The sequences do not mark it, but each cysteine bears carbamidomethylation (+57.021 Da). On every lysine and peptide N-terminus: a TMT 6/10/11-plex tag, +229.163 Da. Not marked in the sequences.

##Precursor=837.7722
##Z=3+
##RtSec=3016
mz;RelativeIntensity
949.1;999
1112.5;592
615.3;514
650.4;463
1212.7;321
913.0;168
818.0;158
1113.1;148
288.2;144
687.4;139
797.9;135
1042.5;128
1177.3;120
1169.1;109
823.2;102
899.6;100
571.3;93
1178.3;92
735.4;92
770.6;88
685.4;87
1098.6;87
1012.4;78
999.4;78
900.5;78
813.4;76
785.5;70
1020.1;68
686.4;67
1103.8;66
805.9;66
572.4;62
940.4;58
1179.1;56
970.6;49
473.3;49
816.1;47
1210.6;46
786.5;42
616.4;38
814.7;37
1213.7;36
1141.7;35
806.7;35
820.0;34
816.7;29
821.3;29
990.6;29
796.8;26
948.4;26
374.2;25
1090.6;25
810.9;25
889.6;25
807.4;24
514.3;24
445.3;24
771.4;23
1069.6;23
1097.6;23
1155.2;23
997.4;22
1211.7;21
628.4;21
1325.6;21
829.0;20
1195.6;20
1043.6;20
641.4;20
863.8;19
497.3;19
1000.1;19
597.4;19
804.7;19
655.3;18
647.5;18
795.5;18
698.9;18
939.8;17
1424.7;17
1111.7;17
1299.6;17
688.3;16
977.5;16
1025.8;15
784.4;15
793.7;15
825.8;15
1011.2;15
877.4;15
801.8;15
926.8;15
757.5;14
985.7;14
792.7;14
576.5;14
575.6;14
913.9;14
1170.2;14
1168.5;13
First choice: GSVVNVNPTN(+0.98)TRPQSDTPEIR (confidence 75%); alternatively GSVVN(+0.98)VNPTNTRPQSDTPEIR (confidence 20%)
From protein: Mitogen-activated protein kinase kinase kinase kinase 4 (MAP4K4, O95819); Organism: Homo sapiens; Measured neutral mass: 2510.295 Da
Fragment assignments (best match): 288.2 [y2], 514.3 [y4], 615.3 [y5], 1042.5 [y9], 1299.6 [y11], 650.4 [y11²⁺], 970.6 [y17²⁺], 1020.1 [y18²⁺], 374.2 [b2], 473.3 [b3], 785.5 [b6], 899.6 [b7], 1097.6 [b9], 1212.7 [b10], 735.4 [b12²⁺], 949.1 [b16²⁺], 999.4 [b17²⁺], 1112.5 [b19²⁺], 1169.1 [b20²⁺], 797.9 [y14-H2O²⁺], 990.6 [b17-H2O²⁺], 445.3 [a3], 616.4 [y5 isotope], 786.5 [b6 isotope], 1043.6 [y9 isotope], 1213.7 [b10 isotope]

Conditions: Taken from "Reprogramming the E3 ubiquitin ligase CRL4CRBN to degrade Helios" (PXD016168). The sample is from Homo sapiens. The sample: run type: fraction series; strain: Jurkat; material: cells; health: T-cell acute lymphoblastic leukemia cell line; time: 4 hours; tmt channels: vehicle (DMSO) x3, ALV1 1 µM, ALV2 1 µM; fraction: 6. Proteolysis was carried out with trypsin. MS/MS on Orbitrap Fusion Lumos, fragmentation by CID. MS2 resolution: low (0.5 m/z tolerance).